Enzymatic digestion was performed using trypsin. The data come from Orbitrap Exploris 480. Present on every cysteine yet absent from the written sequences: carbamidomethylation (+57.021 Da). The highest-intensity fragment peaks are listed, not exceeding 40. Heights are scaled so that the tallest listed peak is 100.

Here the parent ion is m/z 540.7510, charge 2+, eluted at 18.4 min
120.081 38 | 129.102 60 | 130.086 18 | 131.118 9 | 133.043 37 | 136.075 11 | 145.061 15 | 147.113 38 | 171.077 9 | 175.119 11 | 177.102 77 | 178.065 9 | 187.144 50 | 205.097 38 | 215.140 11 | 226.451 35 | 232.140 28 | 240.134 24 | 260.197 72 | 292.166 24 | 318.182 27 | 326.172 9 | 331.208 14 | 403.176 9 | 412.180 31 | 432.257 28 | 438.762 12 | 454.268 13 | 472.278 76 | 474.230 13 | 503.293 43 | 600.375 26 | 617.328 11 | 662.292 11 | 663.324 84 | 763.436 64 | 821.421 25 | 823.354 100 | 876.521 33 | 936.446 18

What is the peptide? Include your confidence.
(+43.01)-TLCCATVGR - 0.90

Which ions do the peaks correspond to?
133.043 [immonium C(cam)], 145.061 [b1], 175.119 [y1], 232.140 [y2], 240.134 [b2-H2O], 331.208 [y3], 403.176 [y7-H2O 2+], 412.180 [y7 2+], 432.257 [y4], 503.293 [y5], 663.324 [y6], 823.354 [y7], 936.446 [y8]

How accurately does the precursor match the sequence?
Using the theoretical m/z of 540.7499, one obtains an error of +2.1 ppm.

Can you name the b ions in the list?
b1.

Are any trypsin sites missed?
No, none.

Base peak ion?
The signal at m/z 823.354 is annotated y7: the last 7 residues (CCATVGR), charge 1+.